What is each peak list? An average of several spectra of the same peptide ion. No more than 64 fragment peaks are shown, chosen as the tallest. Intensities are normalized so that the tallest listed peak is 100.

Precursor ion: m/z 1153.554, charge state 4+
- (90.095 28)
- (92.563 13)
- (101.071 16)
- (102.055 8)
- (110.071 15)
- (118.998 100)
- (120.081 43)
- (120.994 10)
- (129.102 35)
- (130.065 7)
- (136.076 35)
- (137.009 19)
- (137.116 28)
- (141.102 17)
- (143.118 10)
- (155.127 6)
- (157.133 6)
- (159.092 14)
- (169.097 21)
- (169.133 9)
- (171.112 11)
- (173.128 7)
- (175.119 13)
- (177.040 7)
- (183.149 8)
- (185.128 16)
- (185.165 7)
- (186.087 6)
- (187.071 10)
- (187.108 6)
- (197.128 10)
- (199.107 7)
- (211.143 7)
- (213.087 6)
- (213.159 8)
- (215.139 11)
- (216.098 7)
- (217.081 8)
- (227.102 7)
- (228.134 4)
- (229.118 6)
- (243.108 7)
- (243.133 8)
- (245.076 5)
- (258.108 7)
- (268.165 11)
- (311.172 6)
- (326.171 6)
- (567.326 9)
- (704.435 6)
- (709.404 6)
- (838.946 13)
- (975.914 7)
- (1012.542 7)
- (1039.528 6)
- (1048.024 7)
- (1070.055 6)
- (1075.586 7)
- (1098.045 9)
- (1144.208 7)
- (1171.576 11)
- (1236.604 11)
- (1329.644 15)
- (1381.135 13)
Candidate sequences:
  APVWLAAQN(+0.98)SLNQLSEQCGEEFTSSQDVTEYLQQLLERER (toss-up)
  APVWLAAQNSLN(+0.98)QLSEQCGEEFTSSQDVTEYLQQLLERER (long shot)
Labelled peaks for the first candidate:
y1	175.119
y13^2+	838.946
y18^2+	1098.045
y19^2+	1171.576
b2	169.097
b3	268.165
b5	567.326
b7	709.404
b10	1039.528
a2	141.102
immonium Q	101.071
immonium E	102.055
immonium F	120.081
immonium Y	136.076
immonium W	159.092

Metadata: The sample was taken from Escherichia coli. Fragmented using HCD.